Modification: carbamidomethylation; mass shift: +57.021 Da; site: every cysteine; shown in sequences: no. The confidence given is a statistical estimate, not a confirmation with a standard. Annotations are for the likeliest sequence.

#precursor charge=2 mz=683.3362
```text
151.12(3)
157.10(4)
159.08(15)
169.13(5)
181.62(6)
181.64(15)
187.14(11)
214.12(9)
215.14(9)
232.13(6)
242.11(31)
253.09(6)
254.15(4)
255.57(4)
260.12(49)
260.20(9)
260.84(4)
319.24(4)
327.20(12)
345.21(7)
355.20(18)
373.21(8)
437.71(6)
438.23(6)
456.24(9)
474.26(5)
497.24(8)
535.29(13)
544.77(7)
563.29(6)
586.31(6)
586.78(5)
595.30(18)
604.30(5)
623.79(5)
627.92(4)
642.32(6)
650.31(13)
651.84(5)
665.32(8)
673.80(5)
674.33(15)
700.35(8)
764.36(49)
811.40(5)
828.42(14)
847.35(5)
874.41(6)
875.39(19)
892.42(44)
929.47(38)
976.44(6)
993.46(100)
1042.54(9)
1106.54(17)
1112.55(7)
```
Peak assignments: 159.08 b2, 187.14 internal TL-CO, 215.14 internal TL, 232.13 a3, 242.11 b3-H2O, 260.12 b3, 260.20 y2, 345.21 a4, 355.20 b4-H2O, 373.21 b4, 437.71 y7-H2O++, 456.24 b5-H2O, 497.24 y8++, 535.29 y4, 544.77 y9-H2O++, 595.30 y10-H2O++, 604.30 y10++, 650.31 y5, 674.33 precursor-H2O++, 764.36 y6, 828.42 y7-CH4SO, 874.41 y7-H2O, 875.39 y7-NH3, 892.42 y7, 929.47 y8-CH4SO, 976.44 y8-NH3, 993.46 y8, 1106.54 y9
Peptide matches: {"TGTLTQNDM(ox)QLK": "confident"}
Share of listed intensity explained: 76%
Cleavages seen: 8 of 11
Protein match: Phospholipid-transporting ATPase NEO1 (NEO1, P40527)
Position in protein: 505-516
Measured neutral mass: 1364.658 Da
Residues whose order the peaks leave open: T1-G2, M9-Q10, L11-K12

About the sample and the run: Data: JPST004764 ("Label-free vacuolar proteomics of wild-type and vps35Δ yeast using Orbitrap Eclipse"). The sample analysed here came from Saccharomyces cerevisiae. Recorded for this sample: strain: BY4741; material: isolated vacuoles; genotype: vps35 deletion; time: stationary phase. Protein digestion was performed with trypsin. Precursors were fragmented using HCD; instrument: Orbitrap Eclipse.